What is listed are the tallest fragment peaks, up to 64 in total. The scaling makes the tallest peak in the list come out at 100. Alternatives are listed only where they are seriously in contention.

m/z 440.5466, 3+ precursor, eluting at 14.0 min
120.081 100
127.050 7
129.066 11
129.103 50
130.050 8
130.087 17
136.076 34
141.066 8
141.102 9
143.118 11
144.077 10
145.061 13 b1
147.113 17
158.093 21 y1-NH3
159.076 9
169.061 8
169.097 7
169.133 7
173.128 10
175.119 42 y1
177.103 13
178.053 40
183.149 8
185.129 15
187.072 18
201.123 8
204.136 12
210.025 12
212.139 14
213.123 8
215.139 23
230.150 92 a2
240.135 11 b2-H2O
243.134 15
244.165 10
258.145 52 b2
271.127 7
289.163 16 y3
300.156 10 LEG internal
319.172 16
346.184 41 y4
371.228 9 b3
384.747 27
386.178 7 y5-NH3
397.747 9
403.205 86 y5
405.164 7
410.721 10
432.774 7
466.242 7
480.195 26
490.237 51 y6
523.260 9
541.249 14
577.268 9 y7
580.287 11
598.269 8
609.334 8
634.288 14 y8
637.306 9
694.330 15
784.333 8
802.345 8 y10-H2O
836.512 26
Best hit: [Carbamidomethyl]-SLLEGEGSSGGGGR (confidence 0.85); alternatively none of these (confidence 0.15)
Modified residues: carbamidomethylation on the N-terminus; Calculated monoisotopic mass: 1318.6113 Da; Precursor error: +5.0 ppm; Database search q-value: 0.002; Source protein: Keratin, type I cytoskeletal 10 (KRT10, P13645); Protein positions: 451-464; Taxon: Homo sapiens; Residues whose order the peaks leave open: E4-E6

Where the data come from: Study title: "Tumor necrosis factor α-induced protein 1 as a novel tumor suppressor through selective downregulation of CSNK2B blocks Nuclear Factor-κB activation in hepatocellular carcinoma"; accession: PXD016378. The analysed material came from Homo sapiens. Experimental condition: strain: MHCC97H; material: cells; genotype: overexpression of Myc-tagged TNFAIP1; treatment: anti-Myc co-immunoprecipitation; extract: anti-Myc pull-down, in-gel tryptic digest. Protein digestion was performed with trypsin. The peptide ions were fragmented by HCD; the mass spectrometer was Q Exactive HF-X.